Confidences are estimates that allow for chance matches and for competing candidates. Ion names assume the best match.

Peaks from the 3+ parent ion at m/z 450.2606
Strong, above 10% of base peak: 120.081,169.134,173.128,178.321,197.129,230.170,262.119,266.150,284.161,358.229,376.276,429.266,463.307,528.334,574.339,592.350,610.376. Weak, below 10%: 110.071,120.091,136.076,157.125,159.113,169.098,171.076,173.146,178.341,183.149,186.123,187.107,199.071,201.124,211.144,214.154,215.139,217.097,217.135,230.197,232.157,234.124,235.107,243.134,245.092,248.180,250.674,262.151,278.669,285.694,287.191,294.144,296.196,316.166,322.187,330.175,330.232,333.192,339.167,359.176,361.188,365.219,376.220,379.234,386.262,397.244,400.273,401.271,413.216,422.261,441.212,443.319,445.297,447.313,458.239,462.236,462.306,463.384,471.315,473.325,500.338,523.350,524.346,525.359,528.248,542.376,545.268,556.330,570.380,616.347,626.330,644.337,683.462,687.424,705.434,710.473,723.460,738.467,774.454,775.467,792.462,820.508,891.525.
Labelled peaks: 463.307 is y2+ | 376.276 is y1+ | 120.081 is Imm-F | 262.119 is b2+ | 592.350 is y3+ | 230.170 is whole tag | 266.150 is int. PVS-H2O | 169.134 is int. VP-CO | 574.339 is y3-H2O+ | 284.161 is int. PVS | 173.128 is int. SL-CO | 197.129 is int. VP | 361.188 is b3+ | 792.462 is y5+ | 245.092 is b2-NH3+ | 774.454 is y5-H2O+ | 705.434 is y4+ | 232.157 is y2++ | 458.239 is b4+ | 445.297 is y2-H2O+ | 201.124 is int. SL | 243.134 is int. LE | 644.337 is b6+ | 215.139 is int. LE-CO | 234.124 is a2+ | 441.212 is b4-NH3+ | 187.107 is int. VS | 397.244 is int. PVSL | 687.424 is y4-H2O+ | 626.330 is b6-H2O+ | 616.347 is a6+ | 296.196 is int. VPV | 169.098 is int. VS-H2O | 159.113 is int. VS-CO | 333.192 is a3+
Best match: FNVPVSLESK(tmt)
ID confidence: confident, 99%
Modified residues: a TMT 6/10/11-plex tag on K10
Formula: C59[13C]4H102N13[15N]O18
Matched intensity: 65%
Bonds covered: 8 of 9
Taxon: Homo sapiens
Neutral mass: 1347.760 Da

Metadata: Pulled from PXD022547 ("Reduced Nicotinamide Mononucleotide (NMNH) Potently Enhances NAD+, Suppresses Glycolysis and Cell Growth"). Derived from Homo sapiens. Sample details: material: cultured cells. Digestion: trypsin. These are HCD spectra acquired on Orbitrap Fusion Lumos.